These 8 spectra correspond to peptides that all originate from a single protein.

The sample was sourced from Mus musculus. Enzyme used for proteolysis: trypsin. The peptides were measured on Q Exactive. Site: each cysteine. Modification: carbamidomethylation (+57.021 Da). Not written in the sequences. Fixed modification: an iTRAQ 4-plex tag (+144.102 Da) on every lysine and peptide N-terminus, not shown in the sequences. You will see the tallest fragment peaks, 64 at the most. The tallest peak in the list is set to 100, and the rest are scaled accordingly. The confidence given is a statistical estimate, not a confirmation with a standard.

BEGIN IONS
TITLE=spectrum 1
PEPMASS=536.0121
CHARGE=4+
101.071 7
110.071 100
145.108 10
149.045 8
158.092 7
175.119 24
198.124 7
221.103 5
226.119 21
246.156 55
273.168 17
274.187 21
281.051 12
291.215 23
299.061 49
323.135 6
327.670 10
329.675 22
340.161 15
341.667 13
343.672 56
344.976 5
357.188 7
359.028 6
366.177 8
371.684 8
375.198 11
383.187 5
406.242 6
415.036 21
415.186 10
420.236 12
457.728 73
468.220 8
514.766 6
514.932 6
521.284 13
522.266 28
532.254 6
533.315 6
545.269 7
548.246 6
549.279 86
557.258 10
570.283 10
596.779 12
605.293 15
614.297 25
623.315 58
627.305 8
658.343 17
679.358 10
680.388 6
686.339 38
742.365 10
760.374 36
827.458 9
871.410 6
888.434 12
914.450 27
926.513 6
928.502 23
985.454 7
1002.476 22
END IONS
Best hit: QFEHLDPQNQHTFEAR
Confidence in the match: 0.99
Peaks accounted for:
y1	175.119
y2	246.156
y3	375.198
y4	522.266
y5	623.315
y6	760.374
y7	888.434
y8	1002.476
y10^2	614.297
b1	273.168
b2	420.236
b3	549.279
b4	686.339
b4^2	343.672
b6	914.450
b6^2	457.728
b8^2	570.283
b9^2	627.305
y1-17	158.092
y3-18	357.188
y6-18	742.365
y6-18^2	371.684
y7-17	871.410
y8-17	985.454
y9-17^2	557.258
b3-17	532.254
a3	521.284
a4	658.343
internal PQ-28	198.124
internal PQ	226.119
internal PQN	340.161
internal HLD	366.177
internal PQNQ	468.220
Q immonium	101.071
H immonium	110.071
whole tag	145.108

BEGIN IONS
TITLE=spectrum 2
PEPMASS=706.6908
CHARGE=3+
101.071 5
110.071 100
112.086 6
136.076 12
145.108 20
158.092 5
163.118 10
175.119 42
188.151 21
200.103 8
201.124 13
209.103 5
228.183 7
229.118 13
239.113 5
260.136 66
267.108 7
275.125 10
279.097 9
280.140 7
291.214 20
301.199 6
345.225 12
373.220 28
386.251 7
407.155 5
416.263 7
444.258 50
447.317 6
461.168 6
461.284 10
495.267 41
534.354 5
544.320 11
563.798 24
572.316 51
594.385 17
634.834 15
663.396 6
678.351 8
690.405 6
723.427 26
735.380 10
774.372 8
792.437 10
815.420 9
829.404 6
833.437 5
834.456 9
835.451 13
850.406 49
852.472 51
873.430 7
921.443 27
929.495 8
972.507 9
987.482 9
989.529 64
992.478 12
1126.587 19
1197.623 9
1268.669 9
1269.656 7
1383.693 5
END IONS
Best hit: DLAQYDAAHHEEFKR
Confidence in the match: 0.99
Peaks accounted for:
y1	175.119
y2	447.317
y3	594.385
y4	723.427
y5	852.472
y6	989.529
y6^2	495.267
y7	1126.587
y7^2	563.798
y8	1197.623
y9	1268.669
y9^2	634.834
y10	1383.693
y13^2	873.430
b1	260.136
b2	373.220
b3	444.258
b4	572.316
b5	735.380
b6	850.406
b7	921.443
b8	992.478
y1-17	158.092
y5-18	834.456
y5-17	835.451
y6-17	972.507
a2	345.225
a3	416.263
a4	544.320
internal AQ	200.103
internal AH	209.103
internal HE-28	239.113
internal HE	267.108
internal HH	275.125
internal YD	279.097
internal AAH	280.140
internal QYD	407.155
Q immonium	101.071
H immonium	110.071
R-17 immonium	112.086
Y immonium	136.076
whole tag	145.108

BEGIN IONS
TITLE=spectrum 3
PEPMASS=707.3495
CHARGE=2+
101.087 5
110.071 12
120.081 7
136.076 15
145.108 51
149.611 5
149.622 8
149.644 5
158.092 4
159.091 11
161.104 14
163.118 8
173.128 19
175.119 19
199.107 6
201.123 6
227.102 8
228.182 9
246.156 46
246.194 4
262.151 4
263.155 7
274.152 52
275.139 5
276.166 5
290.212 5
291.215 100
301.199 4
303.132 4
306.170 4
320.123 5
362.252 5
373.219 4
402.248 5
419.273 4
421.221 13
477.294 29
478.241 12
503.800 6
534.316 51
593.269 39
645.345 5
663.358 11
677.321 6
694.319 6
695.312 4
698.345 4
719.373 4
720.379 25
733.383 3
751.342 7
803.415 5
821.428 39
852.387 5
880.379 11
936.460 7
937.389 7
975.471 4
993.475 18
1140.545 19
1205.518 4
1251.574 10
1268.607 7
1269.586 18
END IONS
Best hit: EFGDTGEGWK
Confidence in the match: 0.99
Peaks accounted for:
y1	291.215
y2	477.294
y3	534.316
y4	663.358
y5	720.379
y6	821.428
y7	936.460
y8	993.475
y9	1140.545
b1	274.152
b2	421.221
b3	478.241
b4	593.269
b5	694.319
b6	751.342
b7	880.379
y4-18	645.345
y6-18	803.415
y8-18	975.471
a1	246.156
a7	852.387
precursor-18^2	698.345
internal FGD	320.123
F immonium	120.081
W immonium	159.091
whole tag	145.108

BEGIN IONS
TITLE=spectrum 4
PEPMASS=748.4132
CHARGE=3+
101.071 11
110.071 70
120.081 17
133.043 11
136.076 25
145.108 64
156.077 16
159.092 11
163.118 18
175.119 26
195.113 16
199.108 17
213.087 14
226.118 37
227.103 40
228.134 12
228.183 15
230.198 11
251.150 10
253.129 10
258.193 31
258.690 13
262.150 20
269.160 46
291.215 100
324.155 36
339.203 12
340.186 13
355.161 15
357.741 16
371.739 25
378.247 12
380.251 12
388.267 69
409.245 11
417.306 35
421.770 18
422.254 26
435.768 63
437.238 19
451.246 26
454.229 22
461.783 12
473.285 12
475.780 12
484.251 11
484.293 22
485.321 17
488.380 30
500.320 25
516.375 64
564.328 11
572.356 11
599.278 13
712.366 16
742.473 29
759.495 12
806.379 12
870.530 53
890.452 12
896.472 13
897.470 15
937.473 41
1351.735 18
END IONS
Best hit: KVPEQPPELPQLDSQHL
Confidence in the match: 0.99
Peaks accounted for:
y2	269.160
y4	484.251
y5	599.278
y6	712.366
y8	937.473
b1	417.306
b2	516.375
b2^2	258.690
b4	742.473
b4^2	371.739
b5	870.530
b5^2	435.768
b6^2	484.293
y2-18	251.150
b6-17^2	475.780
a2	488.380
internal PPE	324.155
internal LPQ	339.203
internal PEL	340.186
internal PEQ	355.161
internal PPEL	437.238
internal VPEQ	454.229
Q immonium	101.071
H immonium	110.071
whole tag	145.108

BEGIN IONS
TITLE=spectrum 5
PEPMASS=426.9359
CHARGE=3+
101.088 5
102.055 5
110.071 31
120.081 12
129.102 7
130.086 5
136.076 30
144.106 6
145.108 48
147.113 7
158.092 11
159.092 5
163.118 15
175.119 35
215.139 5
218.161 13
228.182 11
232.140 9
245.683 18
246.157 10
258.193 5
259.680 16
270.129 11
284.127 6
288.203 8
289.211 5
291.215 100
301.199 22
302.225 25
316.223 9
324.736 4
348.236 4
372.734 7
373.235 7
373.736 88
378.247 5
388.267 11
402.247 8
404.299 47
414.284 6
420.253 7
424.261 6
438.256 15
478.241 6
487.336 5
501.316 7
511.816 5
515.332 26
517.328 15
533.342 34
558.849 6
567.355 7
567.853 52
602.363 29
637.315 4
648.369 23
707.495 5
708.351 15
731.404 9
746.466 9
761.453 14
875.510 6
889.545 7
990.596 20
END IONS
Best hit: TKLDELK
Confidence in the match: 0.99
Peaks accounted for:
y1	291.215
y2	404.299
y3	533.342
y4	648.369
y5	761.453
y6^2	517.328
b1	246.157
b2^2	259.680
b3^2	316.223
b4	746.466
b4^2	373.736
b5	875.510
b5^2	438.256
y3-18	515.332
a1	218.161
internal KLD	501.316
E immonium	102.055
whole tag	145.108

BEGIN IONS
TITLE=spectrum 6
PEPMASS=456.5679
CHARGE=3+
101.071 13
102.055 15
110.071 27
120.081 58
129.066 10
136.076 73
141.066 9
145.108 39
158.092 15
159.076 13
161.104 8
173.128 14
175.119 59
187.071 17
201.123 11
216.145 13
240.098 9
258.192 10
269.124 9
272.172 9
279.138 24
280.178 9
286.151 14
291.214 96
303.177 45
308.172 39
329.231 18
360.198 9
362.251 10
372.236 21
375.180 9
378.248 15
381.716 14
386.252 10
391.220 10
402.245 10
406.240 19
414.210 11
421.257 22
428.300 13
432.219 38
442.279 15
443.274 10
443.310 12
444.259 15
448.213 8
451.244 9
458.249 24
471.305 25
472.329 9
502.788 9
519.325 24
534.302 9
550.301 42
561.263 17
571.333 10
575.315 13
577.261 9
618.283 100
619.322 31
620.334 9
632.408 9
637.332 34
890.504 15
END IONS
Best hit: YLESLGEEQR
Confidence in the match: 0.99
Peaks accounted for:
y1	175.119
y2	303.177
y3	432.219
y4	561.263
y5	618.283
b1	308.172
b2	421.257
b3	550.301
b4	637.332
y1-17	158.092
y2-17	286.151
y3-18	414.210
b4-18	619.322
a1	280.178
internal GE-28	159.076
internal SL-28	173.128
internal GE	187.071
internal SL	201.123
Q immonium	101.071
E immonium	102.055
Y immonium	136.076
whole tag	145.108

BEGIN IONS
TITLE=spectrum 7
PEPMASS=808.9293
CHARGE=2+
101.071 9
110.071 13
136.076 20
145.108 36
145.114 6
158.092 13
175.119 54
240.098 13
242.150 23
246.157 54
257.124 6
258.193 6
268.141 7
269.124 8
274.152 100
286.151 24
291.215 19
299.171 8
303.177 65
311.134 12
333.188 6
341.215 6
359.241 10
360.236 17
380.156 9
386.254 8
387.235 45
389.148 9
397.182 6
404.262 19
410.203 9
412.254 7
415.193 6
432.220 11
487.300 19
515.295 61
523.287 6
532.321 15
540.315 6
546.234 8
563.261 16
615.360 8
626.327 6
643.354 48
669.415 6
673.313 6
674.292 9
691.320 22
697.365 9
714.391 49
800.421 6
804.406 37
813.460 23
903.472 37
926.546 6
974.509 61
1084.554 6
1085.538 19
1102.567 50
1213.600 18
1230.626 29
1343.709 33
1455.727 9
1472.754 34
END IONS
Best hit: ELQQAVLQMEQR
Confidence in the match: 0.99
Peaks accounted for:
y1	175.119
y2	303.177
y3	432.220
y4	563.261
y5	691.320
y6	804.406
y7	903.472
y8	974.509
y9	1102.567
y10	1230.626
y11	1343.709
b1	274.152
b2	387.235
b3	515.295
b4	643.354
b5	714.391
b6	813.460
b7	926.546
y1-17	158.092
y2-17	286.151
y3-17	415.193
y4-17	546.234
y5-18	673.313
y5-17	674.292
y9-18	1084.554
y9-17	1085.538
y10-17	1213.600
b4-17	626.327
b5-17	697.365
a1	246.157
a2	359.241
a3	487.300
a4	615.360
precursor-17^2	800.421
internal LQ	242.150
internal QQ	257.124
internal QAV	299.171
internal QME	389.148
internal QAVL	412.254
Q immonium	101.071
whole tag	145.108

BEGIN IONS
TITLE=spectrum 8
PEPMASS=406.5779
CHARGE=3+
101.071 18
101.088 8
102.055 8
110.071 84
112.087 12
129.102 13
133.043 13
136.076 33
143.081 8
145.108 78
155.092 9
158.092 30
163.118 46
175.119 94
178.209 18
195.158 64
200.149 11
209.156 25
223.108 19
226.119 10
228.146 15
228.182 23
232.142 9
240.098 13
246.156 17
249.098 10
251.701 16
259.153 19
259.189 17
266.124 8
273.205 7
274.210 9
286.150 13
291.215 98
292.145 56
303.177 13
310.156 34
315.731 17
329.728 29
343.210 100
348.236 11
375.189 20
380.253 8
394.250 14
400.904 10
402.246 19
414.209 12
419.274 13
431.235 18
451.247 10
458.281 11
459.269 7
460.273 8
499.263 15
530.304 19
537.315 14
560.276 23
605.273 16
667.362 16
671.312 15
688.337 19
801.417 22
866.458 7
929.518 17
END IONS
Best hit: KLQEQQR
Confidence in the match: 0.99
Peaks accounted for:
y1	175.119
y2	303.177
y3	431.235
y4	560.276
y5	688.337
y6	801.417
b1^2	209.156
b3^2	329.728
b4^2	394.250
b5^2	458.281
y1-17	158.092
y2-17	286.150
y3-17	414.209
y5-17	671.312
precursor-17^3	400.904
Q immonium	101.071
E immonium	102.055
R-17 immonium	112.087
whole tag	145.108

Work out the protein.
Nucleobindin-1 (Nucb1, Q02819).

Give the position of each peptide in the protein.
TKLDELK (97-103), QFEHLDPQNQHTFEAR (136-151), DLAQYDAAHHEEFKR (163-177), YLESLGEEQR (189-198), KLQEQQR (204-210), EFGDTGEGWK (324-333), ELQQAVLQMEQR (387-398), KVPEQPPELPQLDSQHL (443-459).

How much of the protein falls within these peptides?
94 of 459 residues, which is 20%.